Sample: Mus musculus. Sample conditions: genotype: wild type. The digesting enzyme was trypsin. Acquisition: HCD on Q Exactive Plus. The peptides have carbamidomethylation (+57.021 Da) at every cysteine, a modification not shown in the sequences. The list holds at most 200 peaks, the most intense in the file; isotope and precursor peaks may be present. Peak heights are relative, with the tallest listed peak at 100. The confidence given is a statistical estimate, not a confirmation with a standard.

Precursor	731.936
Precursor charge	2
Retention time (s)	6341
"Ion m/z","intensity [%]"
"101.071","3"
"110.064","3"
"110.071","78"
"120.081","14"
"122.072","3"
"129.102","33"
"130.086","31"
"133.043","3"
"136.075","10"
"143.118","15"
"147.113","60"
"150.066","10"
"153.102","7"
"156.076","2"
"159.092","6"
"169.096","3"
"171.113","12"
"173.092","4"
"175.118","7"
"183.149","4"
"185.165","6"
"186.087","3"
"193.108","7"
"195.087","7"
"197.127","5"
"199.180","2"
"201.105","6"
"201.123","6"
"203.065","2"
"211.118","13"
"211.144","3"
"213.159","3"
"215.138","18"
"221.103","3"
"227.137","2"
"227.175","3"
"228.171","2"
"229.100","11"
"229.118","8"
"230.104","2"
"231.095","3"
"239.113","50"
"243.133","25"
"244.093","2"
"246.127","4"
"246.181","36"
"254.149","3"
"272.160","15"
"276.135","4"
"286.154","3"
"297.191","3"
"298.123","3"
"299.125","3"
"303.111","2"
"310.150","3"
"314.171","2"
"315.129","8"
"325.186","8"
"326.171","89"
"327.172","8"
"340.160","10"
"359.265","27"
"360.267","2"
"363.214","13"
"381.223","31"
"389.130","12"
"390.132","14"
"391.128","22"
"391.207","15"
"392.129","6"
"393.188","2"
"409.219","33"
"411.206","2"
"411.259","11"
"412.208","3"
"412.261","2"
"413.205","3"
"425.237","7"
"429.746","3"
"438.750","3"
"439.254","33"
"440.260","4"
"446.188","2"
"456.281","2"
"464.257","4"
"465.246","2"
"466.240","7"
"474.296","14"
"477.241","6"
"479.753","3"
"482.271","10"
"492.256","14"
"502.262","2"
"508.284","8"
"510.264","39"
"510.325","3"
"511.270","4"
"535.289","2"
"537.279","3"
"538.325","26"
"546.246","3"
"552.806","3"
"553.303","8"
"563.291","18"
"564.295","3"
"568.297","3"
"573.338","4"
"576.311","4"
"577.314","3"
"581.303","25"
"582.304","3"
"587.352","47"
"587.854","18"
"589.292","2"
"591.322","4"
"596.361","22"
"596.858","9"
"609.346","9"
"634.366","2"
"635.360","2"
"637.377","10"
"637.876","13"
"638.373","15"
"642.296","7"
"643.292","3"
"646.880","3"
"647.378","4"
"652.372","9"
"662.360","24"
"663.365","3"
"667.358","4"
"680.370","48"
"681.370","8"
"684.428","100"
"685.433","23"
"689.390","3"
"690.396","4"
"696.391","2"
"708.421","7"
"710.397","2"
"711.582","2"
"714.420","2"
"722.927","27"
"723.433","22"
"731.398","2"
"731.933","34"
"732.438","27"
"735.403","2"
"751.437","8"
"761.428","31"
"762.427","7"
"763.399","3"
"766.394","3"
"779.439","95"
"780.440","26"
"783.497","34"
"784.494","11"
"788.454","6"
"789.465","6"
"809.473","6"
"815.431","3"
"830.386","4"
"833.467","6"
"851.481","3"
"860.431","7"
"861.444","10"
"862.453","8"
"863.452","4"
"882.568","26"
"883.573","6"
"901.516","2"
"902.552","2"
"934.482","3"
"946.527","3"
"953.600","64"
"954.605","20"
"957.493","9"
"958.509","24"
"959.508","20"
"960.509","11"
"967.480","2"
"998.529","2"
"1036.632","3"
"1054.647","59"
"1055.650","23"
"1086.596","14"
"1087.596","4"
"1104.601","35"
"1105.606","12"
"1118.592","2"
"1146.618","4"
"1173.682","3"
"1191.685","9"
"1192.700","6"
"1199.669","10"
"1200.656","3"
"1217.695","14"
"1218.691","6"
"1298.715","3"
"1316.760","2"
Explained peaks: 147.11: y(1), 246.18: y(2), 359.27: y(3), 474.30: y(4), 684.43: y(6), 783.50: y(7), 882.57: y(8), 953.60: y(9), 1054.65: y(10), 596.36: y(11)^2, 646.88: y(12)^2, 171.11: b(2), 272.16: b(3), 409.22: b(4), 510.26: b(5), 581.30: b(6), 680.37: b(7), 779.44: b(8), 438.75: b(9)^2, 1104.60: b(11), 552.81: b(11)^2, 1217.70: b(12), 609.35: b(12)^2, 1316.76: b(13), 129.10: y(1)-H2O, 130.09: y(1)-NH3, 228.17: y(2)-H2O, 456.28: y(4)-H2O, 1036.63: y(10)-H2O, 587.35: y(11)-H2O^2, 637.88: y(12)-H2O^2, 638.37: y(12)-NH3^2, 153.10: b(2)-H2O, 254.15: b(3)-H2O, 391.21: b(4)-H2O, 492.26: b(5)-H2O, 563.29: b(6)-H2O, 662.36: b(7)-H2O, 761.43: b(8)-H2O, 429.75: b(9)-H2O^2, 1086.60: b(11)-H2O, 1199.67: b(12)-H2O, 143.12: a(2), 381.22: a(4), 482.27: a(5), 652.37: a(7), 722.93: precursor-H2O^2, 731.93: precursor^2, 173.09: int TA, 183.15: int PL-CO, 185.17: int LV-CO, 197.13: int VP, 201.12: int LD-CO, 211.12: int TH-CO, 211.14: int PL, 213.16: int LV, 215.14: int LT, 221.10: int TH-H2O, 229.12: int LD, 239.11: int TH, 310.15: int HTA, 326.17: int PLD, 340.16: int THT, 425.24: int VPLD, 439.25: int PLDL, 538.33: int PLDLV, 110.07: H immonium, 327.17: int PLD+i, 360.27: y(3)+i, 440.26: int PLDL+i, 511.27: b(5)+i, 564.30: b(6)-H2O+i, 582.30: b(6)+i, 587.85: y(11)-H2O^2+i, 596.86: y(11)^2+i, 647.38: y(12)^2+i, 663.37: b(7)-H2O+i, 681.37: b(7)+i, 685.43: y(6)+i, 723.43: precursor-H2O^2+i, 732.44: precursor^2+i, 762.43: b(8)-H2O+i, 780.44: b(8)+i, 784.49: y(7)+i, 883.57: y(8)+i, 954.61: y(9)+i, 1055.65: y(10)+i, 1087.60: b(11)-H2O+i, 1105.61: b(11)+i, 1218.69: b(12)+i
Candidate: GLTHTAVVPLDLVK - 0.99
Elemental formula: C67H115N17O19
Theoretical neutral mass: 1461.8555 Da
Intensity explained: 76%
Bonds covered: 12 of 13
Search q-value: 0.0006
Protein match: Solute carrier family 25 member 3 (Slc25a3, Q8VEM8)
Position in protein: 72-85
Organism: Mus musculus
Observed mass: 1461.857 Da
Order taken from the database: G1-L2